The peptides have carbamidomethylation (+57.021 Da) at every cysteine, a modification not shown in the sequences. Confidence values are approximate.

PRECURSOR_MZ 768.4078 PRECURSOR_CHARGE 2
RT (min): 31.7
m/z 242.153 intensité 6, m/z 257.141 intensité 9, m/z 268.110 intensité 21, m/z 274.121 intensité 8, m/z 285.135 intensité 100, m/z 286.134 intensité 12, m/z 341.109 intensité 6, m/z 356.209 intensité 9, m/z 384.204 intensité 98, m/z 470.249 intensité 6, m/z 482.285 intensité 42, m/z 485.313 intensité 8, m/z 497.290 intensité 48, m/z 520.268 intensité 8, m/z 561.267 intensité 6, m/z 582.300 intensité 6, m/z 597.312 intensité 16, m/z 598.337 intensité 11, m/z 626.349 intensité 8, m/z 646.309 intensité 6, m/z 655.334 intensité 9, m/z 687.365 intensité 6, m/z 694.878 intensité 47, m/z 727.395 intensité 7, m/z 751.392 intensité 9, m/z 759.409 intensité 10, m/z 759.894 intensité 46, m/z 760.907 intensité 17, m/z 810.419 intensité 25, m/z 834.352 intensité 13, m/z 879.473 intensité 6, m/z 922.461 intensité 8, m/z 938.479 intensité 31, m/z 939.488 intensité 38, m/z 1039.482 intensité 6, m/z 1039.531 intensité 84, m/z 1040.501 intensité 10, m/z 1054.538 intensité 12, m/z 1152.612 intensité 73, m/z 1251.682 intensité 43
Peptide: FHVITQNVDGLHR (0.99)
Molecular formula: C68H106N22O19
Precursor mass error: +0.4 ppm
Cleavages seen: 8 of 12
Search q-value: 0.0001
Protein match: NAD-dependent protein deacylase (EDS130_LOCUS36248, A0A815LHU9)
What each peak is:
a2+	257.14
b2+	285.14
a3+	356.21
b3+	384.20
y4+	482.29
b4+	497.29
y9++	520.27
y5+	597.31
b5+	598.34
y11++	626.35
y12++	694.88
precursor-H2O++	759.41
precursor-NH3++	759.89
y7+	810.42
y8+	938.48
y9+	1039.53
b9+	1054.54
y10+	1152.61
y11+	1251.68

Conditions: The biological source of the sample is Adineta vaga. Sample details: material: whole animal soluble protein extract. The enzyme used for digestion was trypsin. The experiment used timsTOF Pro as its mass spectrometer.